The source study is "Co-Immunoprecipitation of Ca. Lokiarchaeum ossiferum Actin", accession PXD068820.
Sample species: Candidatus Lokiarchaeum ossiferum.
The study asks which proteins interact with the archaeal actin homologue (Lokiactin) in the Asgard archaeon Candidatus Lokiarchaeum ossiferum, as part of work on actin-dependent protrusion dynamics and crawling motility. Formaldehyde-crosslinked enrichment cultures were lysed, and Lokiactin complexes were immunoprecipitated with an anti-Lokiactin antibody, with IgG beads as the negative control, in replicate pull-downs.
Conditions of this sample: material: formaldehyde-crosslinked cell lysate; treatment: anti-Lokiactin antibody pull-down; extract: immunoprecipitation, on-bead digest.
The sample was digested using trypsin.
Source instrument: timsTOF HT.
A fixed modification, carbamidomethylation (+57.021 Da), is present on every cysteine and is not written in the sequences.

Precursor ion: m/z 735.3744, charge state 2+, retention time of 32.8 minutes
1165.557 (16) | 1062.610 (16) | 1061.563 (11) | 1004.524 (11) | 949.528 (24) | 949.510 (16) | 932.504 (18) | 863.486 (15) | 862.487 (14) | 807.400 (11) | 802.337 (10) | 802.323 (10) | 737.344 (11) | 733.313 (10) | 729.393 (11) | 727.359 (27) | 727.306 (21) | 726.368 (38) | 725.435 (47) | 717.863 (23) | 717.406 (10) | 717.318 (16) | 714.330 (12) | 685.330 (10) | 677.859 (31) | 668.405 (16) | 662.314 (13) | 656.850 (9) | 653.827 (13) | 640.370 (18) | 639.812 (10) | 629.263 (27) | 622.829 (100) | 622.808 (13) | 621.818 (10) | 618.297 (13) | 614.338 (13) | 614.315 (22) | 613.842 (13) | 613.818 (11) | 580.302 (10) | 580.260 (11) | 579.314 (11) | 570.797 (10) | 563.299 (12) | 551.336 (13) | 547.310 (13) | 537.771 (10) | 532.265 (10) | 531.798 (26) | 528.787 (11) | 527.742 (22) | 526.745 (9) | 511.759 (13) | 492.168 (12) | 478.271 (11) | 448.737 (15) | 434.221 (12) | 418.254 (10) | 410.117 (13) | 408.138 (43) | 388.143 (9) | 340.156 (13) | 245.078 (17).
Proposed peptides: {"DEYLSHGIHIGTK": "confident"}
Mods: none
Calculated mass: 1468.7310 Da
Intensity explained: 35%
Bonds covered: 10 of 12
Protein: Small ribosomal subunit protein uS2 (rps2, A0ABY6I038)
Protein's organism: Candidatus Lokiarchaeum
Neutral mass: 1468.734 Da
What each peak is: b2 245.078; b3 408.138; b9^2+ 526.745; y10^2+ 531.798; b12^2+ 662.314; y6 668.405; y12^2+ 677.859; y7 725.435; parent-18^2+ 726.368; b6-18 727.306; b7 802.337; y8 862.487; y8 M+1 863.486; y9-17 932.504; y9 949.528; y10 1062.610; b10 1165.557